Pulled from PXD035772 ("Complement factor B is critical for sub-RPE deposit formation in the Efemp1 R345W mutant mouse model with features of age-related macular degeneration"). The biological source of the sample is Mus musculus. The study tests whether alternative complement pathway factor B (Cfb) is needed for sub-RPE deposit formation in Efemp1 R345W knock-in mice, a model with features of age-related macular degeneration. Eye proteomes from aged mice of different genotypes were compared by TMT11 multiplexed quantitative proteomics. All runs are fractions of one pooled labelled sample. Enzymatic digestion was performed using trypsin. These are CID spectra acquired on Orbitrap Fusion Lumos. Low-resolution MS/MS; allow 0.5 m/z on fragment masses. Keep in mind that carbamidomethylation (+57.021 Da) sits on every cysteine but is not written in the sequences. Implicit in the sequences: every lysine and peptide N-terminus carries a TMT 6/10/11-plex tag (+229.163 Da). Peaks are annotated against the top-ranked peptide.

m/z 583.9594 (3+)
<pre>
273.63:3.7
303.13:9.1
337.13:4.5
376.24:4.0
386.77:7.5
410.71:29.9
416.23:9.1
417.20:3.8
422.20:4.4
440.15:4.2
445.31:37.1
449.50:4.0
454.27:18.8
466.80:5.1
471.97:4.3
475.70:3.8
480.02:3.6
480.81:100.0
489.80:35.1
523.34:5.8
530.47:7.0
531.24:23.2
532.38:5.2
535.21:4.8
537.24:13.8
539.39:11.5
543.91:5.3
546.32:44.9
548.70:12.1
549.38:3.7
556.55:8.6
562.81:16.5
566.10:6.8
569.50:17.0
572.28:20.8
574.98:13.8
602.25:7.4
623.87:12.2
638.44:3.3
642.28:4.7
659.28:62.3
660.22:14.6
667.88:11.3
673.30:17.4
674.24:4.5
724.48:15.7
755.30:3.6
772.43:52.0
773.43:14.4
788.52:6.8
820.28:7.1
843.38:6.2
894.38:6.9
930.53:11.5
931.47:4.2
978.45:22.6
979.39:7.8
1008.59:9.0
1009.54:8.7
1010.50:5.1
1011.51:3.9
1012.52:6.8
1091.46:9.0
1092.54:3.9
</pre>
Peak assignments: 303.13 -> y2; 386.77 -> y6(2+); 410.71 -> b5(2+); 416.23 -> y3; 422.20 -> y7(2+); 445.31 -> b6-H2O(2+); 454.27 -> b6(2+); 480.81 -> b7-H2O(2+); 489.80 -> b7(2+); 531.24 -> y4; 532.38 -> y4 isotope; 537.24 -> b8-H2O(2+); 539.39 -> y9(2+); 546.32 -> b8(2+); 574.98 -> y10(2+); 602.25 -> b3; 642.28 -> y5-NH3; 659.28 -> y5; 660.22 -> y5 isotope; 667.88 -> b10(2+); 673.30 -> b4; 674.24 -> b4 isotope; 724.48 -> b11(2+); 772.43 -> y6; 773.43 -> y6 isotope; 788.52 -> b12(2+); 820.28 -> b5; 843.38 -> y7; 930.53 -> y8; 931.47 -> y8 isotope; 978.45 -> b7; 979.39 -> b7 isotope; 1091.46 -> b8; 1092.54 -> b8 isotope
ID: EDQAM[Oxidation]SAIQDLQR [near certain]
Molecular formula: C68[13C]4H121N20[15N]O27S
Mass error: -0.1 ppm
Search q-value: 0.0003
Neutral mass: 1748.856 Da
Order taken from the database: E1-Q3